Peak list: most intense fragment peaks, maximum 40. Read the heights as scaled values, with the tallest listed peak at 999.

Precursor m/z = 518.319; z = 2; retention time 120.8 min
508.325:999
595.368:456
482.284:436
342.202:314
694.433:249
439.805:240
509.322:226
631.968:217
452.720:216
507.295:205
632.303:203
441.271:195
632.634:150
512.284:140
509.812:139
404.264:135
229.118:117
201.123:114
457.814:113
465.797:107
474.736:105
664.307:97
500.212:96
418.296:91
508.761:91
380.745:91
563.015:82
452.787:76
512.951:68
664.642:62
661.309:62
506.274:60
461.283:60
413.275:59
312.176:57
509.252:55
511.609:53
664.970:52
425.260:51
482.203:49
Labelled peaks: 312.18 -> y2 | 425.26 -> y3 | 482.28 -> y4 | 595.37 -> y5 | 694.43 -> y6 | 404.26 -> y7++ | 229.12 -> b2 | 342.20 -> b3 | 441.27 -> b4 | 201.12 -> a2 | 413.28 -> a4 | 509.81 -> precursor-NH3++
Call: DLLVLGLHR (0.99)
Chemical formula: C47H82N14O12
Bonds covered: 6 of 8
Protein: Pre-mRNA-processing-splicing factor 8 (PRPF8, Q6P2Q9)
Residues: 1049-1057
Species: Homo sapiens
Precursor neutral mass: 1034.623 Da

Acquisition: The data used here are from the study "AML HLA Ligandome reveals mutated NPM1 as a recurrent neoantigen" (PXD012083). The biological material was derived from Homo sapiens. Recorded for this sample: material: peripheral blood mononuclear cells; clinical group: acute myeloid leukemia; extract: HLA-bound peptides (immunoprecipitation). Data were acquired on peptides that had not been treated with a protease. Precursors were fragmented using CID.